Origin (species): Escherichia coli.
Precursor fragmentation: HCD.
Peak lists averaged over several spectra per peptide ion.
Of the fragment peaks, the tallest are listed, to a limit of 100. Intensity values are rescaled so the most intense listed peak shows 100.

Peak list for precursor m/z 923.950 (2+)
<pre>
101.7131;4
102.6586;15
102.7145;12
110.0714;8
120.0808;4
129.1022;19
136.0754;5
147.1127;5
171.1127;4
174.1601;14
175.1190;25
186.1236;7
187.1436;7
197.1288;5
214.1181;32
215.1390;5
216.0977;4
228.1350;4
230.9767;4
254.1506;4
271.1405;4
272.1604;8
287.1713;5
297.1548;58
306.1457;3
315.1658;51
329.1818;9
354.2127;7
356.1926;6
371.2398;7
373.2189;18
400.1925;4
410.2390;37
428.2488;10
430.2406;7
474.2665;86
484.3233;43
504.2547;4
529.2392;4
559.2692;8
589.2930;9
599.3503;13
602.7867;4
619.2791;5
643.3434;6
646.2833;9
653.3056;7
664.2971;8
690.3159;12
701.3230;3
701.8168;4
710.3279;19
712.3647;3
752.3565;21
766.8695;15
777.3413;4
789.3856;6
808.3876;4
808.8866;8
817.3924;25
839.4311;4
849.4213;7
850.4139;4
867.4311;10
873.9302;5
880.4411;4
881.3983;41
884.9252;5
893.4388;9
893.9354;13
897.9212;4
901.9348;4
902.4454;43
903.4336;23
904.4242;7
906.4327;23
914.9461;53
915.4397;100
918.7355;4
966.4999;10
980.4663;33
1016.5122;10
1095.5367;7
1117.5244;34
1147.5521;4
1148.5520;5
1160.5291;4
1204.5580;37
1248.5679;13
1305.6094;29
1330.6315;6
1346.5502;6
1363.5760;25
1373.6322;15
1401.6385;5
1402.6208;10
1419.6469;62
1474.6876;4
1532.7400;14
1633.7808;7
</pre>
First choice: QRDEAEFTGVDDIPVR - very likely, 90%
Modified residues: none
Formula: C78H123N23O29
Theoretical neutral mass: 1845.8857 Da
Bonds covered: 6 of 15
Annotation:
m/z 175.1190: y1 +R
m/z 371.2398: y3 +PV
m/z 484.3233: y4 +I
m/z 599.3503: y5 +D
m/z 400.1925: b3 +QRD
m/z 529.2392: b4 +E
m/z 1363.5760: b12
m/z 354.2127: y3-NH3
m/z 1346.5502: b12-NH3
m/z 914.9461: precursor-H2O^2+
m/z 915.4397: precursor-NH3^2+
m/z 306.1457: internal FTG
m/z 120.0808: imm F